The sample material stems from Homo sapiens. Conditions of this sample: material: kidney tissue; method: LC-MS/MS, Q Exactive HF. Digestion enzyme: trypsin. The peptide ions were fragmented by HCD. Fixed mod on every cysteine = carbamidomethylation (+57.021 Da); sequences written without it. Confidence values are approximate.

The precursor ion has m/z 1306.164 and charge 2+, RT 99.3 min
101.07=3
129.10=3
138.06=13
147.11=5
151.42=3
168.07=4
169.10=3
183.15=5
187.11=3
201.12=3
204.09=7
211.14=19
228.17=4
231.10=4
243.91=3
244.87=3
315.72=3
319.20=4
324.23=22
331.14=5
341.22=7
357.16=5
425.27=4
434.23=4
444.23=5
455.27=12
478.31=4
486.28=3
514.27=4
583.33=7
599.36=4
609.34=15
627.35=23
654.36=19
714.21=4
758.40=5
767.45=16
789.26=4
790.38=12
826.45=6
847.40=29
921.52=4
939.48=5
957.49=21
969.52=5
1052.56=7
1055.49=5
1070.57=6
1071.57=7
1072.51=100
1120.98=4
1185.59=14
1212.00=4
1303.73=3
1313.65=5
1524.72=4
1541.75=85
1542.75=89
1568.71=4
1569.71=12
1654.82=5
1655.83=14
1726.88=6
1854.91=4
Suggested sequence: MATPLLMQALPMGALPQGPMQN[+0.9840]ATK - 95%
Modifications: deamidation on N22
Calculated mass: 2610.3042 Da
Intensity explained: 79%
Protein: HLA class II histocompatibility antigen gamma chain (CD74, P04233)
Position in protein: 109-133
Measured neutral mass: 2610.313 Da
Ions assigned: immonium Q = 101.07 | y1-H2O = 129.10 | y1 = 147.11 | int. PL-CO = 183.15 | int. PL = 211.14 | y3 = 319.20 | int. PLL = 324.23 | int. MQA = 331.14 | int. PMQ = 357.16 | int. TPLL = 425.27 | y4 = 434.23 | int. LMQA = 444.23 | int. PLLM = 455.27 | a5 = 486.28 | b5 = 514.27 | int. PLLMQ = 583.33 | a6 = 599.36 | b6-H2O = 609.34 | b6 = 627.35 | int. PLLMQA = 654.36 | b7 = 758.40 | y7 = 790.38 | y8 = 847.40 | b9-H2O = 939.48 | b9 = 957.49 | b10-H2O = 1052.56 | y10-NH3 = 1055.49 | b10 = 1070.57 | b10+i = 1071.57 | y10 = 1072.51 | y11 = 1185.59 | y13 = 1313.65 | y15-NH3 = 1524.72 | y15 = 1541.75 | y15+i = 1542.75 | y16 = 1654.82